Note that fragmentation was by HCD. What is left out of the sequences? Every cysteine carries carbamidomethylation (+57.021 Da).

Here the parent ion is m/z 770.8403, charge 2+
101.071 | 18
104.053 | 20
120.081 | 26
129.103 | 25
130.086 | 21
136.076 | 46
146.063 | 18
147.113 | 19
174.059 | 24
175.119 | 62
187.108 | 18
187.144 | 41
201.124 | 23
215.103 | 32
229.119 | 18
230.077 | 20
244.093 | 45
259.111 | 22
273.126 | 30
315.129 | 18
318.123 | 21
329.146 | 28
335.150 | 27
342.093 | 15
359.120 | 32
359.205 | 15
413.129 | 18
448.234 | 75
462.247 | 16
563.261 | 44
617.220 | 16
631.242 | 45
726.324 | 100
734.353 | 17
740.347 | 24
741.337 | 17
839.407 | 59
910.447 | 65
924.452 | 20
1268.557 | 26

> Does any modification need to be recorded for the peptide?
Yes, specifically acetylation on the N-terminus.

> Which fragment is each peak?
[(175.119, "y(1)"), (335.150, "y(2)"), (448.234, "y(3)"), (563.261, "y(4)"), (726.324, "y(5)"), (839.407, "y(6)"), (910.447, "y(7)"), (1268.557, "y(10)"), (174.059, "b(1)"), (273.126, "b(2)"), (631.242, "b(5)"), (318.123, "y(2)-NH3"), (146.063, "a(1)"), (187.108, "int VD-CO"), (201.124, "int DI-CO"), (215.103, "int VD"), (229.119, "int DI"), (230.077, "int DN"), (244.093, "int NE"), (315.129, "int NEA"), (329.146, "int VDN"), (359.120, "int DNE"), (104.053, "immonium M"), (136.076, "immonium Y")]

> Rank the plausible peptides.
(ac)-MVDNEAIYDICR
Confidence: very strong, 99%
Runners-up: none in contention